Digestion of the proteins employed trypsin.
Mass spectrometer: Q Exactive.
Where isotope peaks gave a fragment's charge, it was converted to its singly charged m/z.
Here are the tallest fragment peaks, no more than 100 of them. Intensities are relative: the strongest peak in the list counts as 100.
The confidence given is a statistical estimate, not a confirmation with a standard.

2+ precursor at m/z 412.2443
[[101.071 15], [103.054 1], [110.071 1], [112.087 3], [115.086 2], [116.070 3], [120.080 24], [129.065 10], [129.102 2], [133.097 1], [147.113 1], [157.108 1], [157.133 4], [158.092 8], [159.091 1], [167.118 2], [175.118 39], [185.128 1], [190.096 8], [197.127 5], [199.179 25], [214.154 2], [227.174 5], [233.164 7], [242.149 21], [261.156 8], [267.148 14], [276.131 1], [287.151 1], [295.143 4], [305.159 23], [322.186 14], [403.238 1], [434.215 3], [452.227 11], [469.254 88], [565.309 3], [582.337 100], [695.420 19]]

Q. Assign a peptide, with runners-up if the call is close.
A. GAIIFFR, probability 98%

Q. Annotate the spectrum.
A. y4 (582.337); y3 (469.254); y1 (175.118); internal-II-28 (199.179); immonium F (120.080); y2-17 (305.159); b3 (242.149); y5 (695.420); a2 (101.071); y2 (322.186); internal-FF-28 (267.148); y3-17 (452.227); b2 (129.065); y1-17 (158.092); internal-IF (261.156); internal-IF-28 (233.164); internal-II (227.174); internal-FF (295.143); internal-AI-28 (157.133); y4-17 (565.309); immonium R-17 (112.087); a3 (214.154); internal-AI (185.128); y1-18 (157.108); precursor-18^2 (403.238)